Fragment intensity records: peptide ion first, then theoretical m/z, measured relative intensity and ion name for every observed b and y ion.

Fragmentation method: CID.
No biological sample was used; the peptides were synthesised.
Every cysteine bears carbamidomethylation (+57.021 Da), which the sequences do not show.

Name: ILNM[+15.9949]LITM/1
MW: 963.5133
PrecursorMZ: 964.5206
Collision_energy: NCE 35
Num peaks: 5
488.2537 24 b4
601.3378 57 b5
714.4219 100 b6
738.3525 10 y6
815.4695 100 b7

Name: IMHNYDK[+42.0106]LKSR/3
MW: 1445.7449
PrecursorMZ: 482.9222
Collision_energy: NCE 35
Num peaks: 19
175.1190 3 y1
245.1318 3 b2
252.1686 3 y4²⁺
262.1510 3 y2
337.2214 15 y5²⁺
382.1907 5 b3
390.2459 4 y3
394.7349 1 y6²⁺
472.7184 3 b7²⁺
476.2665 11 y7²⁺
503.3300 3 y4
533.2880 36 y8²⁺
593.3079 5 b9²⁺
601.8174 100 y9²⁺
659.2970 3 b5
667.3377 19 y10²⁺
673.4355 1 y5
774.3239 4 b6
951.5258 1 y7

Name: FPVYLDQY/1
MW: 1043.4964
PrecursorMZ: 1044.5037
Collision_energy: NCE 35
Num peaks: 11
310.1397 1 y2
344.1969 5 b3
425.1667 4 y3
507.2602 18 b4
538.2507 4 y4
620.3442 36 b5
701.3141 41 y5
735.3712 100 b6
800.3825 5 y6
863.4298 97 b7
897.4352 14 y7

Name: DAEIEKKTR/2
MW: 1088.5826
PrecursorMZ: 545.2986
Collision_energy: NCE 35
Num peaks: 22
175.1190 22 y1
187.0713 13 b2
266.6819 5 y4²⁺
276.1666 13 y2
316.1139 28 b3
331.2032 4 y5²⁺
343.6714 2 b6²⁺
387.7452 37 y6²⁺
404.2616 28 y3
407.7189 2 b7²⁺
429.1980 7 b4
452.2665 25 y7²⁺
458.2427 3 b8²⁺
487.7851 100 y8²⁺
532.3566 47 y4
558.2406 6 b5
661.3992 53 y5
686.3356 2 b6
774.4832 27 y6
814.4305 4 b7
903.5258 7 y7
915.4782 7 b8

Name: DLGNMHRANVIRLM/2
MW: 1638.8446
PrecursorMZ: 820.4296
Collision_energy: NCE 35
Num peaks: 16
419.2435 1 y3
505.2353 2 b9²⁺
532.3276 2 y4
554.7695 3 b10²⁺
555.3217 3 y9²⁺
611.3115 2 b11²⁺
620.8419 2 y10²⁺
631.3960 4 y5
668.2820 4 b6
689.3621 9 b12²⁺
706.3741 2 y12²⁺
745.4389 5 y6
745.9041 4 b13²⁺
762.9161 100 y13²⁺
1108.5316 1 b10
1221.6157 2 b11

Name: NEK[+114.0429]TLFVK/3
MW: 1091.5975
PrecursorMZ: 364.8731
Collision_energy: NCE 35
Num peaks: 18
147.1128 9 y1
197.1284 8 y3²⁺
244.0928 75 b2
246.1812 13 y2
253.6705 11 y4²⁺
294.1428 21 b4²⁺
304.1943 9 y5²⁺
350.6848 60 b5²⁺
393.2496 100 y3
424.2191 7 b6²⁺
425.2633 97 y6²⁺
473.7533 6 b7²⁺
486.2307 9 b3
489.7846 42 y7²⁺
506.3337 25 y4
587.2784 3 b4
607.3813 27 y5
700.3624 1 b5